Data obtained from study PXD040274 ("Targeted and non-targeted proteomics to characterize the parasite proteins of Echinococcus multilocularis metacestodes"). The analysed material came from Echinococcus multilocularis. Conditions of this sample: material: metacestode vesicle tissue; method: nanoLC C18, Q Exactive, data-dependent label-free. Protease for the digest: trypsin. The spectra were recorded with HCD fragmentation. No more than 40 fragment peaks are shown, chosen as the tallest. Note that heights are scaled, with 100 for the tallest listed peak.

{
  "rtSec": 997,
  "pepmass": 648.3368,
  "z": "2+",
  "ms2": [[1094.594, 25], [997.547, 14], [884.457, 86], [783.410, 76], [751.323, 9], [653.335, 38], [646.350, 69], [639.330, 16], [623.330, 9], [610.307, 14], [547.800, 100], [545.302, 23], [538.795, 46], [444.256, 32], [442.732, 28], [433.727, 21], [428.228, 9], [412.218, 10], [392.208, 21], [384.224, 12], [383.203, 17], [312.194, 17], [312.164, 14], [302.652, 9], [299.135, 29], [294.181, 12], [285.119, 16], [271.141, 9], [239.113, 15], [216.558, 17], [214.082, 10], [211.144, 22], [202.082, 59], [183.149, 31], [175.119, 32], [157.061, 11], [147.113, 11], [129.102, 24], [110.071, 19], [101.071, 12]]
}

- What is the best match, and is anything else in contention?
  SNPLTHTTPATR
Match confidence: 99%
Also possible: none

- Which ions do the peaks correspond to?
  110.071 (imm. H), 175.119 (y1), 183.149 (int(PL-CO)), 202.082 (b2), 211.144 (int(PL)), 239.113 (int(TH)), 271.141 (a3), 294.181 (int(PLT-H2O)), 299.135 (b3), 312.194 (int(PLT)), 383.203 (y7-H2O++), 384.224 (a4), 392.208 (y7++), 412.218 (b4), 433.727 (y8-H2O++), 442.732 (y8++), 444.256 (y4), 538.795 (y10-H2O++), 545.302 (y5), 547.800 (y10++), 639.330 (prec-H2O++), 646.350 (y6), 783.410 (y7), 884.457 (y8), 997.547 (y9), 1094.594 (y10)

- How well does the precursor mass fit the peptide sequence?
  Calculation gives m/z 648.3388, hence an error of -3.0 ppm.